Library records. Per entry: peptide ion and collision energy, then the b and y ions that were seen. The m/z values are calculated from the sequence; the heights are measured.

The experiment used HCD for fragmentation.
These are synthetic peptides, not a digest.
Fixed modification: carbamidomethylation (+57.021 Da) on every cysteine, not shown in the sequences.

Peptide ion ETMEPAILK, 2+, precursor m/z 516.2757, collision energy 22
147.11 | 6 y1 / 231.10 | 7 b2 / 260.20 | 11 y2 / 362.14 | 2 b3 / 373.28 | 2 y3 /
401.23 | 12 y7++ / 444.32 | 2 y4 / 451.75 | 4 y8++ / 491.18 | 2 b4 / 541.37 | 100 y5 /
670.41 | 22 y6 / 801.45 | 24 y7

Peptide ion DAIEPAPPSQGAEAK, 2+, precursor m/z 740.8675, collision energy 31
147.11 | 4 y1 / 187.07 | 19 b2 / 218.15 | 5 y2 / 300.16 | 40 b3 / 394.20 | 1 y8++ /
429.20 | 17 b4 / 442.73 | 100 y9++ / 475.25 | 5 y5 / 478.25 | 4 y10++ / 526.25 | 2 b5 /
526.77 | 20 y11++ / 591.29 | 3 y12++ / 597.29 | 3 b6 / 603.31 | 2 y6 / 690.34 | 4 y7 /
787.39 | 13 y8 / 884.45 | 89 y9 / 955.48 | 10 y10 / 1052.54 | 85 y11 / 1181.58 | 8 y12

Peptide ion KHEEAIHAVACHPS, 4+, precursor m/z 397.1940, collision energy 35
106.05 | 7 y1 / 203.10 | 100 y2 / 266.16 | 7 b2 / 282.48 | 9 b7+++ / 340.16 | 11 y3 /
395.20 | 5 b3 / 423.22 | 35 b7++ / 439.70 | 10 y8++ / 458.74 | 28 b8++ / 496.24 | 4 y9++ /
500.19 | 11 y4 / 508.27 | 4 b9++ / 543.79 | 5 b10++ / 571.23 | 32 y5 / 595.28 | 5 b5 /
670.30 | 15 y6 / 708.37 | 12 b6 / 741.33 | 9 y7

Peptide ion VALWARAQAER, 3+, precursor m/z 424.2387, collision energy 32
171.11 | 19 b2 / 175.12 | 21 y1 / 365.70 | 2 y6++ / 375.20 | 3 y3 / 401.22 | 31 y7++ /
494.26 | 81 y8++ / 503.26 | 3 y4 / 550.80 | 100 y9++ / 574.29 | 10 y5 / 586.32 | 93 y10++

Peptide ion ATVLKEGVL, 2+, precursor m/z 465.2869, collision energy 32
132.10 | 54 y1 / 173.09 | 46 b2 / 231.17 | 4 y2 / 272.16 | 9 b3 / 379.24 | 3 y7++ /
385.24 | 4 b4 / 417.23 | 7 y4 / 545.33 | 78 y5 / 642.38 | 4 b6 / 658.41 | 100 y6 /
699.40 | 19 b7 / 757.48 | 38 y7 / 798.47 | 7 b8 / 858.53 | 4 y8

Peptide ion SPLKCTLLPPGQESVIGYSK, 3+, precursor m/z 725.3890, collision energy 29
147.11 | 3 y1 / 234.14 | 4 y2 / 298.18 | 1 b3 / 400.72 | 2 b7++ / 426.27 | 1 b4 /
454.23 | 5 y4 / 457.26 | 1 b8++ / 505.79 | 1 b9++ / 567.31 | 3 y5 / 582.80 | 8 y11++ /
631.32 | 100 y12++ / 687.35 | 3 b6 / 711.38 | 1 b13++ / 753.41 | 3 y7 / 800.43 | 11 b7 /
882.46 | 2 y8 / 913.52 | 28 b8 / 1010.52 | 1 y9 / 1067.54 | 3 y10 / 1164.59 | 15 y11 /
1261.64 | 10 y12

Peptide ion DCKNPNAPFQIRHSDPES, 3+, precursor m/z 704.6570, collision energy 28
106.05 | 5 y1 / 235.09 | 2 y2 / 276.06 | 35 b2 / 332.15 | 100 y3 / 365.15 | 5 b6++ /
400.67 | 8 b7++ / 404.16 | 16 b3 / 447.17 | 5 y4 / 449.20 | 3 b8++ / 518.20 | 40 b4 /
534.76 | 3 y9++ / 643.30 | 3 b11++ / 656.82 | 26 y11++ / 671.26 | 5 y6 / 692.34 | 13 y12++ /
721.35 | 5 b12++ / 729.30 | 3 b6 / 749.36 | 6 y13++ / 789.88 | 10 b13++ / 797.88 | 79 y14++ /
800.34 | 11 b7 / 827.36 | 8 y7 / 833.40 | 24 b14++ / 854.91 | 44 y15++ / 890.91 | 85 b15++ /
918.95 | 18 y16++ / 939.44 | 2 b16++ / 940.45 | 8 y8 / 1003.96 | 3 b17++ / 1068.51 | 3 y9 /
1215.58 | 2 y10 / 1312.63 | 6 y11

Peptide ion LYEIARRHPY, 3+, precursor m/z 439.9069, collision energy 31
277.15 | 3 b2 / 279.13 | 7 y2 / 400.22 | 2 y6++ / 416.19 | 1 y3 / 456.76 | 11 y7++ /
521.28 | 72 y8++ / 602.81 | 100 y9++ / 746.42 | 1 b6

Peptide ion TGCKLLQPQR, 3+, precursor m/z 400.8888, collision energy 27
159.08 | 7 b2 / 175.12 | 11 y1 / 200.62 | 10 y3++ / 303.18 | 4 y2 / 319.11 | 3 b3 /
337.19 | 3 b6++ / 400.23 | 100 y3 / 441.78 | 5 y7++ / 447.20 | 4 b4 / 513.77 | 2 b9++ /
521.79 | 10 y8++ / 528.29 | 14 y4 / 550.31 | 16 y9++ / 560.29 | 11 b5 / 641.37 | 10 y5 /
673.37 | 11 b6 / 754.46 | 11 y6 / 801.43 | 1 b7 / 882.55 | 2 y7

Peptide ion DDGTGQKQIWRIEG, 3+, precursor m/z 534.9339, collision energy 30
231.06 | 42 b2 / 288.08 | 15 b3 / 389.13 | 4 b4 / 474.27 | 17 y4 / 515.30 | 10 y8++ /
607.84 | 34 y10++ / 643.32 | 5 b11++ / 658.36 | 25 y11++ / 660.35 | 81 y5 / 686.87 | 100 y12++ /
702.31 | 4 b7 / 744.38 | 11 y13++ / 764.38 | 5 b13++ / 773.43 | 37 y6 / 830.36 | 18 b8 /
901.49 | 20 y7 / 1029.58 | 8 y8

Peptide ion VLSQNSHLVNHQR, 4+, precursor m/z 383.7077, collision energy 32
175.12 | 34 y1 / 213.16 | 23 b2 / 220.62 | 14 y3++ / 277.64 | 7 y4++ / 301.84 | 2 y7+++ /
303.18 | 40 y2 / 327.18 | 4 y5++ / 383.72 | 18 y6++ / 440.24 | 37 y3 / 440.56 | 6 y11+++ /
452.25 | 54 y7++ / 453.24 | 8 b12+++ / 478.25 | 3 y12+++ / 495.77 | 28 y8++ / 552.79 | 52 y9++ /
554.28 | 86 y4 / 616.82 | 8 y10++ / 653.35 | 100 y5 / 660.33 | 55 y11++ / 679.35 | 3 b12++ /
766.43 | 81 y6 / 903.49 | 20 y7 / 990.52 | 10 y8 / 1104.57 | 6 y9

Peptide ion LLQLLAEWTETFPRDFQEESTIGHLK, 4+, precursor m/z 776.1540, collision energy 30
147.11 | 6 y1 / 227.18 | 64 b2 / 260.20 | 7 y2 / 355.23 | 100 b3 / 378.22 | 1 y7++ /
397.26 | 7 y3 / 442.75 | 5 y8++ / 454.28 | 28 y4 / 468.32 | 32 b4 / 567.36 | 15 y5 /
581.40 | 11 b5 / 652.44 | 7 b6 / 668.41 | 19 y6 / 755.44 | 33 y7 / 774.38 | 10 y19+++ /
780.39 | 14 y13++ / 781.48 | 7 b7 / 828.92 | 64 y14++ / 841.07 | 1 y21+++ / 878.77 | 4 y22+++ /
884.48 | 17 y8 / 902.45 | 36 y15++ / 916.46 | 2 y23+++ / 948.14 | 2 b24+++ / 952.98 | 60 y16++ /
967.56 | 4 b8 / 1013.53 | 15 y9 / 1017.50 | 53 y17++ / 1068.02 | 75 y18++ / 1161.06 | 40 y19++ /
1225.58 | 19 y20++ / 1261.10 | 23 y21++ / 1288.65 | 2 y11 / 1317.65 | 11 y22++

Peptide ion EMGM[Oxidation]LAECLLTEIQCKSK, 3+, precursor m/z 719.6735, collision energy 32
147.11 | 35 y1 / 234.14 | 18 y2 / 261.09 | 7 b2 / 318.11 | 6 b3 / 362.24 | 11 y3 /
382.21 | 5 y6++ / 497.26 | 16 y8++ / 522.27 | 33 y4 / 553.80 | 8 y9++ / 610.34 | 10 y10++ /
649.27 | 5 b6 / 650.33 | 36 y5 / 690.35 | 37 y11++ / 754.88 | 37 y12++ / 763.41 | 45 y6 /
790.39 | 86 y13++ / 846.94 | 53 y14++ / 892.46 | 44 y7 / 920.45 | 5 y15++ / 938.34 | 6 b8 /
948.97 | 24 y16++ / 993.50 | 100 y8 / 1106.59 | 49 y9 / 1219.67 | 17 y10 / 1379.70 | 10 y11 /
1508.74 | 7 y12